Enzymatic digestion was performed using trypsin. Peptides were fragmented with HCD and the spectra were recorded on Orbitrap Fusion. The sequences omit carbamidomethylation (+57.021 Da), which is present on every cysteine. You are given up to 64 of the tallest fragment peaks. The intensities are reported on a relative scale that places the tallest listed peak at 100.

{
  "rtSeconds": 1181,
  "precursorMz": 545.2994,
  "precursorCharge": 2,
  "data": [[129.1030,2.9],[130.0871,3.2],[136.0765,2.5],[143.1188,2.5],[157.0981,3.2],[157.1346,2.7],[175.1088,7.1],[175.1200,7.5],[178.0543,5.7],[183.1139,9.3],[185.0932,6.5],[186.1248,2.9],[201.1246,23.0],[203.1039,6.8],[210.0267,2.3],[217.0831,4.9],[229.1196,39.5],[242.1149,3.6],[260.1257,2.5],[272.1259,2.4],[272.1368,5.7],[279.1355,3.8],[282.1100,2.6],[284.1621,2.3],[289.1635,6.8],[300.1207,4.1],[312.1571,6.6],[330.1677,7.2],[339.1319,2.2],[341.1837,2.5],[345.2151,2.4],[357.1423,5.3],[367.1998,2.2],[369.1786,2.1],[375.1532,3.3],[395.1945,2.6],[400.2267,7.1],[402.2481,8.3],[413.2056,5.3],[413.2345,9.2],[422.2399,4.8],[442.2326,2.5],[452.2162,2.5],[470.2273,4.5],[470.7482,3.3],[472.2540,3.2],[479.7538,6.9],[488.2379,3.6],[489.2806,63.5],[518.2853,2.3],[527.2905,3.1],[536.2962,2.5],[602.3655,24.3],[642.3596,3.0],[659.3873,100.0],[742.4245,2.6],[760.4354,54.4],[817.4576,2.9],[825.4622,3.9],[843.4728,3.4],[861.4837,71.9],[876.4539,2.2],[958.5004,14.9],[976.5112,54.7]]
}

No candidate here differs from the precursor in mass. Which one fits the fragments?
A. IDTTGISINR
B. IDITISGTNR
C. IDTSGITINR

A fits best. b and y ions matched: 12 for A, 5 for B and 8 for C.

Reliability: near certain
Fragment assignments: 175.1200 y1; 289.1635 y2; 402.2481 y3; 489.2806 y4; 602.3655 y5; 659.3873 y6; 760.4354 y7; 861.4837 y8; 976.5112 y9; 229.1196 b2; 330.1677 b3; 488.2379 b5; 272.1368 y2-NH3; 472.2540 y4-NH3; 642.3596 y6-NH3; 742.4245 y7-H2O; 843.4728 y8-H2O; 422.2399 y8-H2O²⁺; 958.5004 y9-H2O; 479.7538 y9-H2O²⁺; 312.1571 b3-H2O; 413.2056 b4-H2O; 470.2273 b5-H2O; 201.1246 a2; 536.2962 precursor-H2O²⁺; 175.1088 internal-TT-CO; 185.0932 internal-TT-H2O; 203.1039 internal-TT; 217.0831 internal-DT; 242.1149 internal-TTG-H2O; 260.1257 internal-TTG; 375.1532 internal-DTTG